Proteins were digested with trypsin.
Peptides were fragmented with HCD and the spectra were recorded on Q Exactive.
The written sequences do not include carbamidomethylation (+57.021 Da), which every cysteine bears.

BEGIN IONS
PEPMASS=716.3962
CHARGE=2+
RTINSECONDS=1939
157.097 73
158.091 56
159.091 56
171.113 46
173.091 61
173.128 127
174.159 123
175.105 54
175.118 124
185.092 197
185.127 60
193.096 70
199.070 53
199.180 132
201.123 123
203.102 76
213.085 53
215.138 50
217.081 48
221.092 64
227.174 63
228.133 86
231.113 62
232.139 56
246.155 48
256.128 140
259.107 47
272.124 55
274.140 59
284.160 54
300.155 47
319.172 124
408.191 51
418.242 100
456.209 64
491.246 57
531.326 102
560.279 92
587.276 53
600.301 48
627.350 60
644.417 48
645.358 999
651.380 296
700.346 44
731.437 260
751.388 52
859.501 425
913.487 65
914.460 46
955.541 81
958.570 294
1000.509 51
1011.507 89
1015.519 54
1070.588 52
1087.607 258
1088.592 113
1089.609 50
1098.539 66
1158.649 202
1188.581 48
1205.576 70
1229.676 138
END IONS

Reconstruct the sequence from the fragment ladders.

Since the precursor at m/z 716.3962 has charge 2+, its neutral mass is 1430.778 Da.

y series from the C-terminal end, starting value H2O + H+ (19.018):
y1 175.118: +156.100 = R
y2 232.139: +57.021 = G
y3 319.172: +87.033 = S
y4 418.242: +99.070 = V
y5 531.326: +113.084 = L/I
y6 644.417: +113.091 = L/I
y7 731.437: +87.020 = S
y8 859.501: +128.064 = Q
y9 958.570: +99.069 = V
y10 1087.607: +129.037 = E
y11 1158.649: +71.042 = A
y12 1229.676: +71.027 = A
Whole peptide (MH+) minus the last y ion: 202.11 = maybe T + T

b series read N-terminus first; origin at a proton (1.007):
b2 203.102: +202.095 = perhaps A + M, or T + T (order unknown)
b3 274.140: +71.038 = A

Combined: {202.095}AAEVQSLLVSGR. These steps give only the mass of each gap. Any L could be I.

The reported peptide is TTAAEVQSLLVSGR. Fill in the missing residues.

TT weighs 202.095, for the gap of 202.095.
Calculated mass 1430.773 Da; observed 1430.778 Da.

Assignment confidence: 0.99
Fragment matches: y1 175.118, y2 232.139, y3 319.172, y4 418.242, y5 531.326, y6 644.417, y7 731.437, y8 859.501, y9 958.570, y10 1087.607, y11 1158.649, y12 1229.676, b2 203.102, b3 274.140, y1-NH3 158.091, y10-NH3 1070.588, b2-H2O 185.092, b3-H2O 256.128, b5-H2O 456.209, a2 175.105, internal TA 173.091, internal SL-CO 173.128, internal LL-CO 199.180, internal SL 201.123, internal LL 227.174, internal VQ 228.133, internal AAE 272.124, internal AEV 300.155